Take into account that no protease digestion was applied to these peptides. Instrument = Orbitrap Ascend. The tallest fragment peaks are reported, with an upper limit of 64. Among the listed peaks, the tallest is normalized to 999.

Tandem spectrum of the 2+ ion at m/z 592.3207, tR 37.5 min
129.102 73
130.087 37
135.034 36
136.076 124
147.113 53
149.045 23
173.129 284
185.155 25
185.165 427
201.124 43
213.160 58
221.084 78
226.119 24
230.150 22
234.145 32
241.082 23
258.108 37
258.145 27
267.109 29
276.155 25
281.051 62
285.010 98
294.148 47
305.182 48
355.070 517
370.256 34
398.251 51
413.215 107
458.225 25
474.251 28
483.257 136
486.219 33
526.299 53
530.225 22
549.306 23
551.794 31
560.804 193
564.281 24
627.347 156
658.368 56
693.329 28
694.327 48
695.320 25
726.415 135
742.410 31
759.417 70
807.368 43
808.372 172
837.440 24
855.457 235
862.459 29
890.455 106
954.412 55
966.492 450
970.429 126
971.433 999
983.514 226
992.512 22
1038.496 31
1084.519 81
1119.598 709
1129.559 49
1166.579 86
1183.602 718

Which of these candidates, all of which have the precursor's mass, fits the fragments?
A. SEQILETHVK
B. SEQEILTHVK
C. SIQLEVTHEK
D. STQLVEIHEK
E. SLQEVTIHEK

Best fit: E

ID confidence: 99%
Peaks accounted for:
- y1-18, 129.102
- y1-17, 130.087
- y1, 147.113
- a2, 173.129
- b2, 201.124
- y2-18, 258.145
- y2, 276.155
- y3, 413.215
- b4, 458.225
- y8-18^2+, 483.257
- y4, 526.299
- y5, 627.347
- y6, 726.415
- y7-18, 837.440
- y7, 855.457
- y8-17, 966.492
- y8, 983.514
Probable co-eluting peptide: VIYNEQMASK (2+, m/z 591.80): b2 213.160, y2 234.145, y3 305.182, y5 564.281, y6 693.329, y7 807.368, y8 970.429